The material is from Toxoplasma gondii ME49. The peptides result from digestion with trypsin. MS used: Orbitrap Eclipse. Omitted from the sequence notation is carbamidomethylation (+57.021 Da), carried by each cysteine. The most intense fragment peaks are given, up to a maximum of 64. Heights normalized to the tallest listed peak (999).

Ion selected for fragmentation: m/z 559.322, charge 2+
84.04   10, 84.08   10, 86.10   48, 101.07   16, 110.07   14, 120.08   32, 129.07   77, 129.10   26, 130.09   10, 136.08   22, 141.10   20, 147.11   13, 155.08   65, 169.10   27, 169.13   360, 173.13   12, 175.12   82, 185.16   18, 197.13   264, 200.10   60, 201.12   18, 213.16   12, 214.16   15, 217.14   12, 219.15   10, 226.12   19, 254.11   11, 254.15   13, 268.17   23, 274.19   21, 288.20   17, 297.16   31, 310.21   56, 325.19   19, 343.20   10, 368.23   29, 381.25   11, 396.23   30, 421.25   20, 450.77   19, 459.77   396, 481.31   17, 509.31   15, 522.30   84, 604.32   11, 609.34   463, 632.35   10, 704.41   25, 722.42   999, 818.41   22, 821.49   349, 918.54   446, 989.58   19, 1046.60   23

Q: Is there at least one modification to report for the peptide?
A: No, none to report.

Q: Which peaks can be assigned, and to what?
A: y6 at 722.42; y5 at 609.34; y8 at 918.54; y8++ at 459.77; int PV-CO at 169.13; y7 at 821.49; int PV at 197.13; y4 at 522.30; y1 at 175.12; b2 at 129.07; b3 at 200.10; int PVL at 310.21; imm L/I at 86.10; imm F at 120.08; b4 at 297.16; b5 at 396.23; a5 at 368.23; int AP at 169.10; y6-H2O at 704.41; y10 at 1046.60; int APV at 268.17; y2 at 274.19; y3 at 421.25; int AP-CO at 141.10; int GAPV at 325.19; int GAP at 226.12; y8-H2O++ at 450.77; y9 at 989.58; int VL-CO at 185.16; int LS at 201.12; a6 at 481.31; a2 at 101.07; b6 at 509.31; int VL at 213.16; int LS-CO at 173.13

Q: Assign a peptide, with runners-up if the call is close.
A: AGAPVLSTFVR 99%